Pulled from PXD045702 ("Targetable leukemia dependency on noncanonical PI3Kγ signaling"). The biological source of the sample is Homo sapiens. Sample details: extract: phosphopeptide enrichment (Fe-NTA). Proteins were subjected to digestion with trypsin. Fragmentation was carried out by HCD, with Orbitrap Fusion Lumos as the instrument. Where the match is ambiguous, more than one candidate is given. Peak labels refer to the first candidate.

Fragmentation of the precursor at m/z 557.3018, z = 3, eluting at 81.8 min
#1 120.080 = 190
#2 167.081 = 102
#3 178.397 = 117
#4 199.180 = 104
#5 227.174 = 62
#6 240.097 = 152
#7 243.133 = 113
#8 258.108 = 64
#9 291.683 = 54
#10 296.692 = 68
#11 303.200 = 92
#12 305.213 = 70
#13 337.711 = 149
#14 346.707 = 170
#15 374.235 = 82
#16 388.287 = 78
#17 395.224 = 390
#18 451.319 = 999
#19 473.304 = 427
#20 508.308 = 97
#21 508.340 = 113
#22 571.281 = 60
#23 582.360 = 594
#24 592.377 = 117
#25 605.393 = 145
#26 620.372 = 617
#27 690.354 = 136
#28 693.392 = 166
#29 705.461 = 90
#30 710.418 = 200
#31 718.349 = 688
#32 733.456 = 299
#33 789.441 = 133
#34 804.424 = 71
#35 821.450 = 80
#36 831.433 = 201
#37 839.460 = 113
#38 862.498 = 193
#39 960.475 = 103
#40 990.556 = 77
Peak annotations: 451.32 y1 +K[TMTpro]; 582.36 y2 +M; 291.68 y2++; 710.42 y3 +Q; 839.46 y4 +E; 571.28 b2 +[TMTpro]-S[Phospho]V; 718.35 b3 +F; 831.43 b4 +L; 960.48 b5 +E; 693.39 y3-NH3; 821.45 y4-H2O; 473.30 b2-H3PO4; 620.37 b3-H3PO4; 733.46 b4-H3PO4; 862.50 b5-H3PO4; 990.56 b6-H3PO4; 690.35 a3; 240.10 int EQ-H2O; 243.13 int LE; 258.11 int EQ; 120.08 immonium F; 305.21 intact tag
Best hit: [TMTpro]-S[Phospho]VFLEQMK[TMTpro]
ID confidence: 0.99
Close rivals: none in contention
Calculated monoisotopic mass: 1668.8807 Da | Explained intensity: 72% | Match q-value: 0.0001 | From protein: eIF5-mimic protein 2 (BZW1, Q7L1Q6) | Location: 391-398 | Taxon: Homo sapiens | Precursor neutral mass: 1668.884 Da